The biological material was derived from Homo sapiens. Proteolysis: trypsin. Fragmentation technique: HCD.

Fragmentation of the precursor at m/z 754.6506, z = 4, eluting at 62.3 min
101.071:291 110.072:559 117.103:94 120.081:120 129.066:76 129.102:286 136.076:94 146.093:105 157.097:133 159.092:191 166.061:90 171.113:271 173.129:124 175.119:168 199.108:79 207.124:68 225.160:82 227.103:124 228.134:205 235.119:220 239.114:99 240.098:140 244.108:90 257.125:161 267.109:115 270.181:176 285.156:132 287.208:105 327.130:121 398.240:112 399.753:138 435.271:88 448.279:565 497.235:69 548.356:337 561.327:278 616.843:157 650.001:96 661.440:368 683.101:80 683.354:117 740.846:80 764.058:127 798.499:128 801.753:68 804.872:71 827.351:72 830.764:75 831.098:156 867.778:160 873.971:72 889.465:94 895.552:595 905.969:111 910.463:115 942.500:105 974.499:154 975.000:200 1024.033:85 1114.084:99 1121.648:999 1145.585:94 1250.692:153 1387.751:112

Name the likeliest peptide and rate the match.
LGVQQSLGWVHYM[Oxidation]IHEPEPHILLFR
ID confidence: 0.99

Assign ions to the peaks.
  1121.648 y(9)
  895.552 y(7)
  448.279 y(7)²⁺
  110.072 immonium H
  661.440 y(5)
  548.356 y(4)
  101.071 immonium Q
  129.102 int. GV-CO
  561.327 y(9)²⁺
  171.113 b(2)
  235.119 int. PH
  228.134 int. VQ
  975.000 y(15)²⁺ isotope
  159.092 immonium W
  270.181 b(3)
  175.119 y(1)
  257.125 int. QQ
  616.843 y(10)-H2O²⁺
  831.098 y(20)³⁺ isotope
  974.499 y(15)²⁺
  1250.692 y(10)
  399.753 y(6)²⁺
  157.097 int. GV
  285.156 int. GVQ
  798.499 y(6)
  764.058 y(18)³⁺
  227.103 int. EP
  120.081 immonium F
  267.109 int. HE
  1387.751 y(11)
  398.240 b(4)
  905.969 y(14)²⁺
  942.500 y(15)-CH4SO²⁺
  239.114 int. HE-CO
  650.001 y(15)³⁺
  1145.585 y(18)²⁺
  136.076 immonium Y
  244.108 int. GW
  435.271 y(3)
  1024.033 y(16)²⁺
  199.108 int. EP-CO
  830.764 y(20)³⁺
  873.971 y(14)-CH4SO²⁺
  207.124 int. PH-CO
  801.753 y(19)³⁺

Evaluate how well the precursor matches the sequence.
Calculated m/z: 754.6470; error: +4.8 ppm.

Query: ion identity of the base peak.
The peak at m/z 1121.648 is the ion y(9), which here means the last 9 residues (PEPHILLFR), charge 1+.

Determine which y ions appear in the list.
y1, y3, y4, y5, y6, y7, y9, y10, y11, y14, y15, y16, y18, y19 and y20.

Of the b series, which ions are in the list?
b2, b3 and b4.